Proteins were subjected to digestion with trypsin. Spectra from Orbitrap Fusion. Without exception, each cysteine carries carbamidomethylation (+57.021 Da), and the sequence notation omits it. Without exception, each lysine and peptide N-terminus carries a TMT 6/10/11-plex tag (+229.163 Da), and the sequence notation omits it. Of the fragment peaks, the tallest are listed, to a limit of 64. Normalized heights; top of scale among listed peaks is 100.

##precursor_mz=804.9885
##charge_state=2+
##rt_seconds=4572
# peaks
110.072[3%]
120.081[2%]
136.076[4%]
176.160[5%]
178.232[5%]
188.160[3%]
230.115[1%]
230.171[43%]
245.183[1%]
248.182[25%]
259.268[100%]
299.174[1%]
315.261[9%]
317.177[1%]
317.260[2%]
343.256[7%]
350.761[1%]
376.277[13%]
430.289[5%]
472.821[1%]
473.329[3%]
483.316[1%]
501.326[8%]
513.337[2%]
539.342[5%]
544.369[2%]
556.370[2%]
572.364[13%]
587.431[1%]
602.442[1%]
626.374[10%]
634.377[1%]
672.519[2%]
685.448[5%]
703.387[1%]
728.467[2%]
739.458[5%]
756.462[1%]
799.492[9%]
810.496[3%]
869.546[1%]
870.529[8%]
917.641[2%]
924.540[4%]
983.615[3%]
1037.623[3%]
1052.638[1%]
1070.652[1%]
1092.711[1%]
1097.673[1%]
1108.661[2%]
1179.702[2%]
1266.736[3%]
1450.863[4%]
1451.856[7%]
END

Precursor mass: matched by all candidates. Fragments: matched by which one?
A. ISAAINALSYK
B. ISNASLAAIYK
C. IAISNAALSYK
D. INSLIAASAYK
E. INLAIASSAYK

Choice A, ISAAINALSYK.

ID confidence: confident
Marked peaks: immonium Y 136.076, int. SAA 230.115, intact tag 230.171, int. AIN 299.174, a1 315.261, b1 343.256, y1 376.277, b2 430.289, a3 473.329, b3-H2O 483.316, b3 501.326, y2 539.342, a4 544.369, b4 572.364, y3 626.374, b5 685.448, y4 739.458, b6 799.492, y5 810.496, b7 870.529, y6 924.540, b8 983.615, y7 1037.623, b9-H2O 1052.638, b9 1070.652, y8 1108.661, y9 1179.702, y10 1266.736